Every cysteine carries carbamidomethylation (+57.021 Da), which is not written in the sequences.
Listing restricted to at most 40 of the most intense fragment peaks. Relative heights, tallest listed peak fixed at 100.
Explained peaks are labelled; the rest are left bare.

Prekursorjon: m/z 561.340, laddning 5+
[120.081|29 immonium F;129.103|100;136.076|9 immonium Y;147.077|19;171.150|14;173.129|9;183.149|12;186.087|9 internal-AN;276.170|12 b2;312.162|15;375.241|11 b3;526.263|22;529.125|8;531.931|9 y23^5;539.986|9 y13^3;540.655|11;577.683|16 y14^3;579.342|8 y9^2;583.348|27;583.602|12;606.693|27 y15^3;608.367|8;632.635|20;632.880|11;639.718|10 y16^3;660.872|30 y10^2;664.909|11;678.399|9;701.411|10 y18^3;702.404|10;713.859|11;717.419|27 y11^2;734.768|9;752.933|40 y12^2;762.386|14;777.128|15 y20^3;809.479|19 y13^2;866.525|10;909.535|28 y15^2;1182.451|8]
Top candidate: FKVVKVANVSLLALYKEKKERPRS
Estimated probability: 99%
Close rivals: none found
PTMs: none
Elemental formula: C129H220N36O33
Bonds covered: 13 of 23
Species: Trichoplusia ni
Neutral mass: 2801.664 Da
Cleavage: one end was not made by the enzyme
Order not fixed by the main ion series: K5-V6, A7-N8, K16-S24

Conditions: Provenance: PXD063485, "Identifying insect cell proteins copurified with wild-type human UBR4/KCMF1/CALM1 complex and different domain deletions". The biological material was derived from Trichoplusia ni. Conditions of this sample: strain: High Five cells; material: purified recombinant human UBR4/KCMF1/CALM1 complex with copurified insect proteins; extract: HisTrap affinity and size-exclusion purification. Enzyme: Asp-N. Fragmentation was carried out by HCD, with Orbitrap Exploris 480 as the instrument.